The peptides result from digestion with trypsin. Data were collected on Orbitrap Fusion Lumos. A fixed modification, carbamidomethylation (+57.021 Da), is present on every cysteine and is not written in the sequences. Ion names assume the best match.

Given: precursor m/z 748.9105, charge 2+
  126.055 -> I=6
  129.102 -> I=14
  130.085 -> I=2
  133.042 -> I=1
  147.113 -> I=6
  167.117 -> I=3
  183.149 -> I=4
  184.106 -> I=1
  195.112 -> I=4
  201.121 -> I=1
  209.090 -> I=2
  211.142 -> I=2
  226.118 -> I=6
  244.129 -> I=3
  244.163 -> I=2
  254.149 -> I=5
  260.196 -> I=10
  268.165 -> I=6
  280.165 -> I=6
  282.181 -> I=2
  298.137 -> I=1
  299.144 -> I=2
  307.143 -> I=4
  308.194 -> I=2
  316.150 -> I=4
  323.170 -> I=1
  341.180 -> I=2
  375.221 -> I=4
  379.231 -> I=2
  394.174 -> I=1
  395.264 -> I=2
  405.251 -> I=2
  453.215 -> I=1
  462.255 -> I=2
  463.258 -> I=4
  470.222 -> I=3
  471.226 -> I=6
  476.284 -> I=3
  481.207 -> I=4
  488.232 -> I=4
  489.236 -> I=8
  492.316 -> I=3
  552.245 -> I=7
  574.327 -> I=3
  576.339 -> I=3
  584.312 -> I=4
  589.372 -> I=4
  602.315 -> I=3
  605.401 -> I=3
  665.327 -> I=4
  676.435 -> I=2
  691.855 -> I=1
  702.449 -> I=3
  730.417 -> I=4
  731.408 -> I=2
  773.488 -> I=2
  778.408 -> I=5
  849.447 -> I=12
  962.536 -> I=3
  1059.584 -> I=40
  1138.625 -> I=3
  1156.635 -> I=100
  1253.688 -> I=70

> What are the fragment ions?
147.113 (y1); 307.143 (y2); 394.174 (y3); 481.207 (y4); 552.245 (y5); 665.327 (y6); 778.408 (y7); 849.447 (y8); 962.536 (y9); 1059.584 (y10); 1156.635 (y11); 1253.688 (y12); 244.129 (b2); 341.180 (b3); 129.102 (y1-H2O); 130.085 (y1-NH3); 1138.625 (y11-H2O); 226.118 (b2-H2O); 323.170 (b3-H2O); 167.117 (internal PP-CO); 183.149 (internal PI-CO); 195.112 (internal PP); 211.142 (internal PI); 282.181 (internal PIA); 308.194 (internal PPI); 379.231 (internal PPIA); 395.264 (internal PIAL); 405.251 (internal PPPI); 476.284 (internal PPPIA); 492.316 (internal PPIAL); 589.372 (internal PPPIAL); 605.401 (internal PPIALI); 133.042 (C(cam) immonium)

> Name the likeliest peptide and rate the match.
- DKPPPIALIASSCK [99%]

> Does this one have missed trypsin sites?
The peptide contains none.